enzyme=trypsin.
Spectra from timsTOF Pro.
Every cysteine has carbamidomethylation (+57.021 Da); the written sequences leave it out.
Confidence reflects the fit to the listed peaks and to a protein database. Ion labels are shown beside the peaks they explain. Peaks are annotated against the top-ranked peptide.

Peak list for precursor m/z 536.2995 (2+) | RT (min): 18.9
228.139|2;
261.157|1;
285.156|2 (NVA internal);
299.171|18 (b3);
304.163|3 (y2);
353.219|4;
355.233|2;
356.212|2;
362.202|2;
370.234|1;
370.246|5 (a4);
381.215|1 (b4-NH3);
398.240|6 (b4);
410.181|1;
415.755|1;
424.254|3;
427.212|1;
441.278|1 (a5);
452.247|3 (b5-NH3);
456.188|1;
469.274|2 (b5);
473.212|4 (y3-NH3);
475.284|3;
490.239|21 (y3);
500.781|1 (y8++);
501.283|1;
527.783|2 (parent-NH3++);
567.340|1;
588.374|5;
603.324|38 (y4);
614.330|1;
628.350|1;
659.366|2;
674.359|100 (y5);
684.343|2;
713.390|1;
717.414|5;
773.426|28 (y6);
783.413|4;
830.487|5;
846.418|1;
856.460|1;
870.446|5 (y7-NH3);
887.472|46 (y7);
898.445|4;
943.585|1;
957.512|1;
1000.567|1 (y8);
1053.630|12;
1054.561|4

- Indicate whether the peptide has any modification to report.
  None.

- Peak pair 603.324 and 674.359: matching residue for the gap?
  The observed gap, 71.035, agrees with the residue mass of alanine (A), 71.037.

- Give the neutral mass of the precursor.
  1070.584 Da, which is the difference m/z − 1.00728 multiplied by 2.

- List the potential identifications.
  ALNVAIWER
Chance of being right: 99%

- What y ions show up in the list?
  y2, y3, y4, y5, y6, y7 and y8.

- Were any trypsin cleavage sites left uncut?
  The peptide contains none.

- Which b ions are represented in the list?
  b3, b4 and b5.

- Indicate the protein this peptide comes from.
  XRE family transcriptional regulator (Amuc_0572, B2UPD2), residues 64 to 72.